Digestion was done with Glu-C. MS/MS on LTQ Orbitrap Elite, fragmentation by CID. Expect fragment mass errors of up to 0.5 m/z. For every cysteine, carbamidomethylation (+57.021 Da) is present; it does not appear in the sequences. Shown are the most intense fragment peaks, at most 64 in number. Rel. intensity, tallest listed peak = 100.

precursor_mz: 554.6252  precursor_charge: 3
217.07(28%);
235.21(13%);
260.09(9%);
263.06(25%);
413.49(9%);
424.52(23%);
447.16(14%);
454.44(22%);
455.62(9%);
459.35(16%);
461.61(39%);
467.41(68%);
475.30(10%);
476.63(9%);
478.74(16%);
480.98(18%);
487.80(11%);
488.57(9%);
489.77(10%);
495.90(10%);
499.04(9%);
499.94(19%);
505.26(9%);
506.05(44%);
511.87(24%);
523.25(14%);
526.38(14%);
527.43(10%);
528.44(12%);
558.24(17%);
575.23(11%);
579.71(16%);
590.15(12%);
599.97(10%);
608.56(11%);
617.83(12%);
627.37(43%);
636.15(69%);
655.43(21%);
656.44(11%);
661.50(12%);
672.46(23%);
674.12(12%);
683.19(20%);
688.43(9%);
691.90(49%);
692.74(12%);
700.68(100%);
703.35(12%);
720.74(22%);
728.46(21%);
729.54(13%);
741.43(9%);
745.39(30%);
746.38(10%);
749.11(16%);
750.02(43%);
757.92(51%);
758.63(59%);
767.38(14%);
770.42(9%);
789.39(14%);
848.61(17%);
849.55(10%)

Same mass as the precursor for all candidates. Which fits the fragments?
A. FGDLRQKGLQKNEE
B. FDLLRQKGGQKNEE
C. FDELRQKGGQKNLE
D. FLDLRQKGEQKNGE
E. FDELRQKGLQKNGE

Which one? E, FDELRQKGLQKNGE. Count the b and y ions that match: 4 for A, 5 for B, 12 for C, 6 for D and 17 for E.

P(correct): 0.99
Fragment assignments:
447.16 y4
575.23 y5
688.43 y6
745.39 y7
636.15 y11^2+
700.68 y12^2+
467.41 y12^3+
263.06 b2
505.26 b4
789.39 b6
459.35 b7^2+
487.80 b8^2+
608.56 b10^2+
672.46 b11^2+
506.05 y13^3+ or b13^3+
757.92 y13^2+ or b13^2+
746.38 y7 13C